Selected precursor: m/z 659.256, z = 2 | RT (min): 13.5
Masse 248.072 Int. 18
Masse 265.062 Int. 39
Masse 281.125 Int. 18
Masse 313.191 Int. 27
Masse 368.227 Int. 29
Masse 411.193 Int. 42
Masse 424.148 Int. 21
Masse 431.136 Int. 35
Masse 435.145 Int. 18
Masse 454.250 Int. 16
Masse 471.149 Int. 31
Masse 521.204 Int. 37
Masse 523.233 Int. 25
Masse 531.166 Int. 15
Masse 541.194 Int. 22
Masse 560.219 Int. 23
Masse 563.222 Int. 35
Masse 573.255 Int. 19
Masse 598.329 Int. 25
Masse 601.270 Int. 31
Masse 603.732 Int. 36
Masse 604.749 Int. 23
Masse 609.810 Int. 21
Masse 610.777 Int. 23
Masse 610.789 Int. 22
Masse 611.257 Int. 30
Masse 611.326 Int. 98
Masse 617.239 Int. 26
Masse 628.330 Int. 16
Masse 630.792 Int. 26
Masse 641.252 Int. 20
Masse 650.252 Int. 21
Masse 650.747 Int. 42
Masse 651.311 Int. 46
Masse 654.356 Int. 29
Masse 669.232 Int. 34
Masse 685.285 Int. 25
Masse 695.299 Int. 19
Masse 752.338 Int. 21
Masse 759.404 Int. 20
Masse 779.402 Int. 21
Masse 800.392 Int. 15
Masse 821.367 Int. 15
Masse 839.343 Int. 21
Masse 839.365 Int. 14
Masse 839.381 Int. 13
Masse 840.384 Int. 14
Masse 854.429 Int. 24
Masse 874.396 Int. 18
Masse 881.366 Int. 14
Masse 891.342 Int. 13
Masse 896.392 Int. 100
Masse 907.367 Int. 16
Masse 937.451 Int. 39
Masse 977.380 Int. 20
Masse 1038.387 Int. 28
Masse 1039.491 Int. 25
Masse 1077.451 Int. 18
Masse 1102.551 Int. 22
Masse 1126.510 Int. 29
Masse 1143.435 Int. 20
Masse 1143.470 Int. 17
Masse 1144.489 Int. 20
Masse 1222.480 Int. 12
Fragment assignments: 695.299 -> y7; 752.338 -> y8; 839.365 -> y9; 896.392 -> y10; 1143.435 -> y12; 907.367 -> b11; 313.191 -> y3-H3PO4; 654.356 -> y8-H3PO4; 821.367 -> y9-H2O; 1038.387 -> y11-H2O; 523.233 -> y12-H3PO4 2+; 563.222 -> y12-H2O 2+; 650.252 -> prec-H2O 2+; 650.747 -> prec-NH3 2+
What it could be:
* SSSC[Carbamidomethyl]GSGGGGIS[Phospho]PK | 0.90
Modifications: carbamidomethylation on C4 and phosphorylation on S12 | Calculated mass: 1316.5068 Da | Bonds covered: 6 of 13 | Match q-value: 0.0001 | Species: Homo sapiens

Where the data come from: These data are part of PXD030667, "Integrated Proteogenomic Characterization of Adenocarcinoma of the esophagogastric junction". The biological material was derived from Homo sapiens. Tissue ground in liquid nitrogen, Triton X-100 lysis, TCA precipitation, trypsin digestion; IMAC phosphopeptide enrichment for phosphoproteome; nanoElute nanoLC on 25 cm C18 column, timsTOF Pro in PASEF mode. Protease for the digest: trypsin.